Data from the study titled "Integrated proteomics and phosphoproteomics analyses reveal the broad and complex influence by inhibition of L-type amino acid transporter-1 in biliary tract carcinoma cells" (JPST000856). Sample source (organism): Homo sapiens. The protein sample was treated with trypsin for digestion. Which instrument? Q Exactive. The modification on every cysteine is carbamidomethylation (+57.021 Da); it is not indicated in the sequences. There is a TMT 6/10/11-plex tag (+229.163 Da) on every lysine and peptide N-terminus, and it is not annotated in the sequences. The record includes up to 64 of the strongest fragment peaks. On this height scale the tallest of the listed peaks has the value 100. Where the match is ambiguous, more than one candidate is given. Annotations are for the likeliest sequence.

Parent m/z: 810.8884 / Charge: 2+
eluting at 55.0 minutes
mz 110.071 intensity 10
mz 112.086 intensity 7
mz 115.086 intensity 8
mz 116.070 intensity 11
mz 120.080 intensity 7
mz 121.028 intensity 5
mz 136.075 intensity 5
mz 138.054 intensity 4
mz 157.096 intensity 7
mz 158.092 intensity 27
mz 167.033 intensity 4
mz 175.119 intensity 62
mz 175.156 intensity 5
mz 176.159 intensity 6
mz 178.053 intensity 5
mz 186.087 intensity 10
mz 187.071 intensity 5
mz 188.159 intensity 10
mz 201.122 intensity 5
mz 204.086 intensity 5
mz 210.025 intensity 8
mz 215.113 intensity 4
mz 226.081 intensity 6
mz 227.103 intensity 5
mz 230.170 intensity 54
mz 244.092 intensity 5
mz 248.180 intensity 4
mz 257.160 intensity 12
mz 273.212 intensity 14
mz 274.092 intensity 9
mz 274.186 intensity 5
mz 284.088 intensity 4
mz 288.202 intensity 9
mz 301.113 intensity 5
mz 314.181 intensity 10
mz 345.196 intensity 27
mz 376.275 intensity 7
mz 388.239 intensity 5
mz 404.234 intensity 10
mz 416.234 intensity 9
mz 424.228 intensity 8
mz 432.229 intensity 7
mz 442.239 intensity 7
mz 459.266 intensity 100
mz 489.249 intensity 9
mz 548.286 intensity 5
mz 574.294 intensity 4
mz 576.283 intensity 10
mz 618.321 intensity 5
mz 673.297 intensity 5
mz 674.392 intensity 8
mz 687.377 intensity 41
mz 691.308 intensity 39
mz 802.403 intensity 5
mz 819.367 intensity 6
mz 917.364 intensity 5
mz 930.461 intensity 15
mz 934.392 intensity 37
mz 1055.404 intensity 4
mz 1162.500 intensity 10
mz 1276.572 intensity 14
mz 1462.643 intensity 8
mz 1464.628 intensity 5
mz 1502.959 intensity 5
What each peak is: 175.119 -> y1 +R | 274.186 -> y2 +V | 459.266 -> y5 +GAG | 574.294 -> y6 +D | 687.377 -> y7 +L | 802.403 -> y8 +D | 930.461 -> y9 +Q | 1276.572 -> y13 | 345.196 -> b1 +D | 432.229 -> b2 +S | 489.249 -> b3 +G | 576.283 -> b4 +S | 691.308 -> b5 +D | 819.367 -> b6 +Q | 934.392 -> b7 +D | 1162.500 -> b9 +LD | 158.092 -> y1-NH3 | 257.160 -> y2-NH3 | 314.181 -> y3-NH3 | 442.239 -> y5-NH3 | 673.297 -> b5-H2O | 917.364 -> b7-NH3 | 404.234 -> a2 | 548.286 -> a4 | 157.096 -> int(GV) | 186.087 -> int(GAG) | 244.092 -> int(DQ) | 301.113 -> int(DGAG) | 112.086 -> immonium R-NH3 | 230.170 -> intact tag
Candidate: DSGSDQDLDGAGVR
Assignment confidence: 0.99
Alternative assignments: none
Elemental formula: C61[13C]4H106N19[15N]O28 | Monoisotopic mass: 1619.7590 Da | Precursor error: +2.0 ppm | Bonds covered: 11 of 13 | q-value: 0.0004 | Protein: Zinc finger CCCH domain-containing protein 18 (ZC3H18, Q86VM9) | Measured neutral mass: 1619.762 Da | Order taken from the database: G10-G12